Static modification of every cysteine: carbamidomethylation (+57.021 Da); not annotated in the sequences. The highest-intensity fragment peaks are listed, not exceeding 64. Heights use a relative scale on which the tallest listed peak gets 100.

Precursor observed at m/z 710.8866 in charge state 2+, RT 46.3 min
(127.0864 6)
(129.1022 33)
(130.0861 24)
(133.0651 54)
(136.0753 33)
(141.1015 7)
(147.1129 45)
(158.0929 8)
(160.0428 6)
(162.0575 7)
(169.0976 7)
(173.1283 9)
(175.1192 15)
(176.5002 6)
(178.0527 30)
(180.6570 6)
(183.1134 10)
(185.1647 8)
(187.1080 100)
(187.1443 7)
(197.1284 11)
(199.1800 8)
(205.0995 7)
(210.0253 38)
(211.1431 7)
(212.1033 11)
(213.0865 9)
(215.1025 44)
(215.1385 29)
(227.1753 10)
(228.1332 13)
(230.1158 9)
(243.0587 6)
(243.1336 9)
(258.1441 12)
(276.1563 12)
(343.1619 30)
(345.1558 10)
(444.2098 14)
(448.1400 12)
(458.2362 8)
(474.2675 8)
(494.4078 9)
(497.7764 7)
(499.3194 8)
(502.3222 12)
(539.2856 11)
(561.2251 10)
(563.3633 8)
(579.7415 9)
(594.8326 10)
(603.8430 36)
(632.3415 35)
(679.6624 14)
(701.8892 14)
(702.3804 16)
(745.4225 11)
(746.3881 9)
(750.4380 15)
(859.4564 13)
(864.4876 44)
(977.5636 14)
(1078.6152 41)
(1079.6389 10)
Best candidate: DVQTLNFTLLEK (prob. 99%)
Modifications: none
Precursor error: -1.6 ppm
Matched intensity: 58%
Bonds covered: 8 of 11
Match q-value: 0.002
Source protein: Uncharacterized protein (DDB_G0274893, Q555G2)
Species: Dictyostelium discoideum
Measured neutral mass: 1419.759 Da
Explained peaks: [(187.1080, "a(2)"), (147.1129, "y(1)"), (864.4876, "y(7)"), (215.1025, "b(2)"), (1078.6152, "y(9)"), (603.8430, "y(10)^2+"), (129.1022, "y(1)-18"), (343.1619, "b(3)"), (215.1385, "int(TL)"), (130.0861, "y(1)-17"), (702.3804, "parent-17^2+"), (750.4380, "y(6)"), (701.8892, "parent-18^2+"), (977.5636, "y(8)"), (444.2098, "b(4)"), (228.1332, "int(VQ)"), (276.1563, "y(2)"), (502.3222, "y(4)"), (258.1441, "y(2)-18"), (212.1033, "int(QT-18)"), (539.2856, "b(5)-18"), (197.1284, "int(TL-18)"), (227.1753, "int(LL)"), (594.8326, "y(10)-18^2+"), (230.1158, "int(QT)"), (243.1336, "int(LE)"), (199.1800, "int(LL-28)"), (187.1443, "int(TL-28)")]

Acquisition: The sample derives from Dictyostelium discoideum. O-fucosylated proteins of Dictyostelium discoideum slugs were captured by immunoprecipitation with anti-O-Ser-fucose antibodies. Wild-type AX3 was compared with a spy knockout lacking the O-fucosyltransferase, using three biological replicates with three technical replicates each. Anti-FOS antibody bead immunoprecipitation from CHAPS lysate, elution with methylfucoside in urea, reduction, alkylation, LysC/trypsin digestion, C18 cleanup; nanoLC 75 min gradient, Q Exactive Plus, stepped HCD, top 20. Protein cleavage by trypsin. Recorded with HCD fragmentation (instrument: Q Exactive Plus).